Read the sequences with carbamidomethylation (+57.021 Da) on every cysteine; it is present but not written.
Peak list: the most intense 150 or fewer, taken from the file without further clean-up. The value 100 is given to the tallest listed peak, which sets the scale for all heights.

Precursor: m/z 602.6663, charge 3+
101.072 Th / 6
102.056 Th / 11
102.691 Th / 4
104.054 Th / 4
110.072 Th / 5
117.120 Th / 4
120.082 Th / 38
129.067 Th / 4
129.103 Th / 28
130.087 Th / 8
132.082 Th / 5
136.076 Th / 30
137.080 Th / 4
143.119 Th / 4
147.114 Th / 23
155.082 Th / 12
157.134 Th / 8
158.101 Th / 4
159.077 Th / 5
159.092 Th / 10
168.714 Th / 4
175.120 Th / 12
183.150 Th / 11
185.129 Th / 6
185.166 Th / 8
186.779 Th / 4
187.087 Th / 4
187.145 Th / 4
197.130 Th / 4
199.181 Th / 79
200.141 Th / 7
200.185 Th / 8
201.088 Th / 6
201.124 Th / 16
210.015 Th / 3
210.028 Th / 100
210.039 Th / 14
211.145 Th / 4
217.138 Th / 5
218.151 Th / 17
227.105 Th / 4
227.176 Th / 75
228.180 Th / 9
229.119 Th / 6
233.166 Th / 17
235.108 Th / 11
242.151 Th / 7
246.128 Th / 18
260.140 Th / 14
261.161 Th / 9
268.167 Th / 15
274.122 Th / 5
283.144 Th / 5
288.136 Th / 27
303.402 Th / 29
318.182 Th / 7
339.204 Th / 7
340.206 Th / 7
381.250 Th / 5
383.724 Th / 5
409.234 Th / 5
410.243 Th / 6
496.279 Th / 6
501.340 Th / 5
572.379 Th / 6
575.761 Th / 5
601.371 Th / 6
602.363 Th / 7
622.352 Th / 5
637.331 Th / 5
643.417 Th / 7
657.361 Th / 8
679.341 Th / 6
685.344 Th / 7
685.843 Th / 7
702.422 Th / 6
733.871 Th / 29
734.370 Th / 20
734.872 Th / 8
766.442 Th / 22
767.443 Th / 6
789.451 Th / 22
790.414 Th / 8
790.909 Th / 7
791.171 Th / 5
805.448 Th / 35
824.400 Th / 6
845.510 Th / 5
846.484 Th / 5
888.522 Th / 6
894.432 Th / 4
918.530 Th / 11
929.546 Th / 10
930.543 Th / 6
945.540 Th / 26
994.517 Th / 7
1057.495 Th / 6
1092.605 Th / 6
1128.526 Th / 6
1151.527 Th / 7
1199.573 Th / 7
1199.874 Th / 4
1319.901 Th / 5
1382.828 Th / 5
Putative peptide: LLLPGLAAYNTPENVAK, carrying a sodium ion in place of a proton (+21.982 Da) at an undetermined site (90%)
Species: Drosophila melanogaster
Fragment assignments:
a2 199.181
b2 227.176
Y immonium 136.076
y14²⁺ 733.871
y1-H2O 129.103
y1 147.114
y14²⁺ 13C 734.370
y2 218.151
y2-NH3 201.124
LPG internal 268.167
b2 13C 228.180
a2 13C 200.185
y14²⁺ 13C2 734.872
y15²⁺ 790.414
y1-NH3 130.087
y13²⁺ 685.344
GLA internal 242.151
PGLA internal 339.204
y2-H2O 200.141
y15²⁺ 13C 790.909
y13²⁺ 13C 685.843
y11 1199.573
PGLAA internal 410.243
y6 679.341
y9 1057.495
y10 1128.526
LLPG internal 381.250
y8 894.432
Y immonium 13C 137.080

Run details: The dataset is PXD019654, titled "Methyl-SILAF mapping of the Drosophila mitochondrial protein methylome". Source organism: Drosophila melanogaster. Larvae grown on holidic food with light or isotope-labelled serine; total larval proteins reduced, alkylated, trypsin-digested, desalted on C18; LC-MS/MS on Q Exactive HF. Enzyme: trypsin. Frag. method: HCD.